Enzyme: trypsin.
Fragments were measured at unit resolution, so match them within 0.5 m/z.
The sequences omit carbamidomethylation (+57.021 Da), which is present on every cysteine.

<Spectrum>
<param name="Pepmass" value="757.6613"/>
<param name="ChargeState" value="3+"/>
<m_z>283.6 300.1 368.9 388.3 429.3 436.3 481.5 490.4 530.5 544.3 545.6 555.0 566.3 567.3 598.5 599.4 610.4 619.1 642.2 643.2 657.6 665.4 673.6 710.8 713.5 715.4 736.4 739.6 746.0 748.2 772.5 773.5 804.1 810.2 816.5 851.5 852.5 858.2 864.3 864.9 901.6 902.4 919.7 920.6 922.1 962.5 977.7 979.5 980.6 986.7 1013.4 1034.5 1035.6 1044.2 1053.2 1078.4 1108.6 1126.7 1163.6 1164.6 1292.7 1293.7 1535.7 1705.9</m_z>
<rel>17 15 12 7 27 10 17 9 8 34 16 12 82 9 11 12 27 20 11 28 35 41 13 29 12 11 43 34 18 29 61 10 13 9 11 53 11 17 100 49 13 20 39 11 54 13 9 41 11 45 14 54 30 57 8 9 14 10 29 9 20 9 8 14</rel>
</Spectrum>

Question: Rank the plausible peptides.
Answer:
- R(+10)FDDVEFDEEQDAVHEDR(+10) (firm)

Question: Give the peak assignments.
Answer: 864.3: y14(2+) | 566.3: y4 | 772.5: b6 | 1044.2: b17(2+) | 922.1: y15(2+) or b15(2+) | 1034.5: b8 | 851.5: y7 | 986.7: b16(2+) | 736.4: y6 | 665.4: y5 | 979.5: y8 | 919.7: b7 | 544.3: b4 | 1035.6: b8+i | 710.8: b11(2+) | 1163.6: b9 | 643.2: b5 | 429.3: y3 or b3 | 610.4: y10-H2O(2+) | 902.4: b7-NH3 | 1292.7: b10 | 619.1: y10(2+) | 283.6: y4(2+) | 300.1: y2 | 1108.6: y9 | 1705.9: b14 | 962.5: y8-NH3 | 804.1: b13(2+) | 368.9: y6(2+) | 555.0: y9(2+) | 920.6: b7+i | 852.5: y7+i | 980.6: y8+i | 773.5: b6+i | 1293.7: b10+i | 490.4: y8(2+) | 567.3: y4+i | 977.7: b16-H2O(2+) | 1164.6: b9+i | 1053.2: y17(2+) | 1535.7: b12

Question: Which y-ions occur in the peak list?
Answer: y2, y4, y5, y6, y7, y8, y9, y10, y14 and y17.

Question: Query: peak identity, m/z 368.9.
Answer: The ion at m/z 368.9 is y6(2+), corresponding to the last 6 residues (AVHEDR), charge 2+.

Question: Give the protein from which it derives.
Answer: 3-hydroxy-3-methylglutaryl coenzyme A synthase (mvaS, A0A0H3KAI2), residues 352 to 369.

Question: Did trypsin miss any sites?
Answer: None.